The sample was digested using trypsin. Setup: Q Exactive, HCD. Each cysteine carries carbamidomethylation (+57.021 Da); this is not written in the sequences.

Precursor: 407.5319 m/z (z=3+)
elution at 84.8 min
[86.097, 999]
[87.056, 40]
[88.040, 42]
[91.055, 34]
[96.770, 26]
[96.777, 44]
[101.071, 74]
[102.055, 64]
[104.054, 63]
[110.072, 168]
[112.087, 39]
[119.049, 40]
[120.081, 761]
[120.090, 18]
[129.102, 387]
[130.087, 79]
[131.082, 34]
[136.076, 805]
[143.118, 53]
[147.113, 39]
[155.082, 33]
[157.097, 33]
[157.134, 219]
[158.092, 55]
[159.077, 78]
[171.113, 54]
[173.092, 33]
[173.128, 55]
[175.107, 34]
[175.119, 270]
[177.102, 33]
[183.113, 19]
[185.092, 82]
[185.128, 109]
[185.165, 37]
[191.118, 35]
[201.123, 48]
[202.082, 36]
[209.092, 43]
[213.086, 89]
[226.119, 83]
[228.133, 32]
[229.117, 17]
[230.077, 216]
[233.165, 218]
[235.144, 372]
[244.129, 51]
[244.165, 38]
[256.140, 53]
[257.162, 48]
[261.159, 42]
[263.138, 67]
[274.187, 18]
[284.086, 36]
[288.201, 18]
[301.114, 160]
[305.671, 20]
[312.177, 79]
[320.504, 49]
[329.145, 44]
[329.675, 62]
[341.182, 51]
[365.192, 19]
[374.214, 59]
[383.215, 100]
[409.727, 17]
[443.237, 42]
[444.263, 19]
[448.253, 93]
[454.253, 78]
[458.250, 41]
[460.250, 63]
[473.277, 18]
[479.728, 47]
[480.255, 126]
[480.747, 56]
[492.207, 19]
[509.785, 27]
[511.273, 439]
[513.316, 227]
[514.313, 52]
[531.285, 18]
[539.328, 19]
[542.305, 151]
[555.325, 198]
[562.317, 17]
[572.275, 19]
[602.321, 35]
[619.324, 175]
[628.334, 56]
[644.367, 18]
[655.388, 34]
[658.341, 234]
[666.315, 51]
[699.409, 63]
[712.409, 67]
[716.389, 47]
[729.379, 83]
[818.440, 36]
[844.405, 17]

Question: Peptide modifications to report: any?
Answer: None to report.

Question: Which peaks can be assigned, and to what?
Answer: [(175.119, "y1"), (312.177, "y2"), (383.215, "y3"), (454.253, "y4"), (511.273, "y5"), (256.140, "y5(2+)"), (658.341, "y6"), (329.675, "y6(2+)"), (729.379, "y7"), (365.192, "y7(2+)"), (844.405, "y8"), (479.728, "y9(2+)"), (263.138, "b2"), (492.207, "b4"), (158.092, "y1-17"), (235.144, "a2"), (301.114, "internal-NDA"), (329.145, "internal-VND"), (87.056, "N immonium"), (88.040, "D immonium"), (110.072, "H immonium"), (112.087, "R-17 immonium"), (120.081, "F immonium"), (136.076, "Y immonium")]

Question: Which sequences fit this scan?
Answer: YVNDAFGAAHR [99%]